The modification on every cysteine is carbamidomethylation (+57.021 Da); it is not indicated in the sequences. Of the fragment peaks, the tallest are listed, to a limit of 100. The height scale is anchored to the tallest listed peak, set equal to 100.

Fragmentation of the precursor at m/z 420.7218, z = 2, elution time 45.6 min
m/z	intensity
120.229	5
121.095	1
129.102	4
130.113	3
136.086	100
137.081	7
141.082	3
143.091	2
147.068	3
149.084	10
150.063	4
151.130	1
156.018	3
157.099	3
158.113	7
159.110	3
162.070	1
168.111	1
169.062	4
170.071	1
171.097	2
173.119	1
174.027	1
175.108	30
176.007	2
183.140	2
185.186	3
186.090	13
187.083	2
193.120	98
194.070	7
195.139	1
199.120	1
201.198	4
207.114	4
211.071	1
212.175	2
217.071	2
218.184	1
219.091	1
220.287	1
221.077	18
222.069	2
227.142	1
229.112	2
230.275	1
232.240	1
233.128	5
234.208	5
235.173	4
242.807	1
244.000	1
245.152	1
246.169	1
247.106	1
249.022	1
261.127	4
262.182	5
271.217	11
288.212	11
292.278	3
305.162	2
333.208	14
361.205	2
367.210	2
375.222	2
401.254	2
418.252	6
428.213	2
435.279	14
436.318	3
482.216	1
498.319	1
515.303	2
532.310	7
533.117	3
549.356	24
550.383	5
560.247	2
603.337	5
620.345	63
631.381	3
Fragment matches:
288.212	y2
418.252	y3-NH3
435.279	y3
603.337	y5-NH3
620.345	y5
Top candidate: GYANFLR
Conf.: 98%
Modified residues: none
Chemical formula: C39H57N11O10
Matched intensity: 17%
Cleavages seen: 3 of 6
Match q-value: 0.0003
Source protein: Acyl-CoA dehydrogenase FadE19 (MSMEI_4598, I7GDZ5)
Precursor neutral mass: 839.429 Da
Order taken from the database: G1-Y2, A3-N4, L6-R7

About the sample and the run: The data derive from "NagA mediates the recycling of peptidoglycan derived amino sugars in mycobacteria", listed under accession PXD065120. Taxon: Mycolicibacterium smegmatis. Experimental condition: material: whole cells; medium: Middlebrook 7H9; time: mid-exponential phase (OD600 0.8); genotype: nagA deletion mutant. Digested with trypsin. Recorded on Orbitrap Fusion.